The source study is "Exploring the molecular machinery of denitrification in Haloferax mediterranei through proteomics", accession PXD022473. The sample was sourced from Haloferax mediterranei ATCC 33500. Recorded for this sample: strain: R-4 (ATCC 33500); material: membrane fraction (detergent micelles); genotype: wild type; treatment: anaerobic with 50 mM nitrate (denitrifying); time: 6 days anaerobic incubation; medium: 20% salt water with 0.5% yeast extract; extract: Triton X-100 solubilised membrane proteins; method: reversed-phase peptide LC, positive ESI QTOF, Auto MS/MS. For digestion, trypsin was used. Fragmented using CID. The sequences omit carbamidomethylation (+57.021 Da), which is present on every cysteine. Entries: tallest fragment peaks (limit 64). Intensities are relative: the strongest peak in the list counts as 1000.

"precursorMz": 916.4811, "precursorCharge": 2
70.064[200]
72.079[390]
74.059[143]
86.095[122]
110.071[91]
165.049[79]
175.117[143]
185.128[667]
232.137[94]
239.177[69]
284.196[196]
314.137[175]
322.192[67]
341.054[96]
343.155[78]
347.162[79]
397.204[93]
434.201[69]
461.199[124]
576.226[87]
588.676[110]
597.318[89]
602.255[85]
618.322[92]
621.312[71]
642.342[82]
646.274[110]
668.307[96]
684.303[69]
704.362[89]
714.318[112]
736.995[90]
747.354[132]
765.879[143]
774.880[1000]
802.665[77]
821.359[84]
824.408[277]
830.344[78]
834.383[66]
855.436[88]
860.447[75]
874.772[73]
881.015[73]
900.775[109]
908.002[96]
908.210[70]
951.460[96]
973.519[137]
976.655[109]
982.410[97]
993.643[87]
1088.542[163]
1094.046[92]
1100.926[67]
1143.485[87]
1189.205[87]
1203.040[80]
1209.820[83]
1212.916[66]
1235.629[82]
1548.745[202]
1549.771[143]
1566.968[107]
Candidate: LAVPTDFDILEALSDGR
Confidence: confident, 99%
Alternative assignments: nothing close
Chemical formula: C81H130N20O28
Precursor error: +6.2 ppm
Species: Haloferax mediterranei
Measured neutral mass: 1830.948 Da
Peak labels: 70.064 imm P, 72.079 imm V, 74.059 imm T, 86.095 imm L/I, 175.117 y1, 185.128 b2, 232.137 y2, 284.196 b3, 347.162 y3, 434.201 y4, 461.199 int PTDF, 576.226 int PTDFD, 597.318 b6, 618.322 y6, 747.354 y7, 765.879 y14-H2O++, 774.880 y14++, 824.408 y15++, 860.447 y8, 973.519 y9, 1088.542 y10, 1235.629 y11, 1548.745 y14